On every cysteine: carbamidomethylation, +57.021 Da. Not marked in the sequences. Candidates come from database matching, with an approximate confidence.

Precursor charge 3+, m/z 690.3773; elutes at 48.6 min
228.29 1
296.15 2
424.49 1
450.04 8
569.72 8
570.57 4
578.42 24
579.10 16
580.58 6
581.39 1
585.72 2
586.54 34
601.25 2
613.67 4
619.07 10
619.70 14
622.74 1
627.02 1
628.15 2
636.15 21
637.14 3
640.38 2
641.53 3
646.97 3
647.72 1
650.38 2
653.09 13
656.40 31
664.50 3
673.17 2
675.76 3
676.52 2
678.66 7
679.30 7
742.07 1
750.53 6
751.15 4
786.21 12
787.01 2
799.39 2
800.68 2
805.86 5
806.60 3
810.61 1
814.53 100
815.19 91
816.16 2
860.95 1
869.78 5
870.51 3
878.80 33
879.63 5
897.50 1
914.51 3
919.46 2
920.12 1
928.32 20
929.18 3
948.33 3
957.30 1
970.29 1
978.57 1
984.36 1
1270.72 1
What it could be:
1. ITVKGANDDQEAGINIVRR, near certain
Mods: none
Elemental formula: C86H149N29O30
Theoretical neutral mass: 2068.1025 Da
Explained intensity: 59%
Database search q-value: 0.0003
Neutral mass: 2068.110 Da
Fragment matches:
* 814.53 = y15^2
* 586.54 = b11^2
* 878.80 = y16^2
* 656.40 = a7
* 578.42 = y10^2
* 636.15 = y11^2
* 928.32 = y17^2
* 653.09 = y18^3
* 786.21 = y14^2
* 619.07 = y17^3
* 450.04 = y8^2
* 569.72 = y10-18^2 or y10-17^2
* 750.53 = y13^2
* 948.33 = b18^2
* 641.53 = b13-18^2
* 914.51 = b9
* 1270.72 = y11

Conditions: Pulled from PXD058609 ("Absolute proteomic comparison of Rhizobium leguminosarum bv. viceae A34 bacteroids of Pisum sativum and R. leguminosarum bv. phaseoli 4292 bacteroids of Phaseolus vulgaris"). Sample conditions: material: root nodule bacteroids. Digestion enzyme: trypsin. Instrument: LTQ Orbitrap (fragmentation by CID). Fragment masses are of low resolution, good to about 0.5 m/z.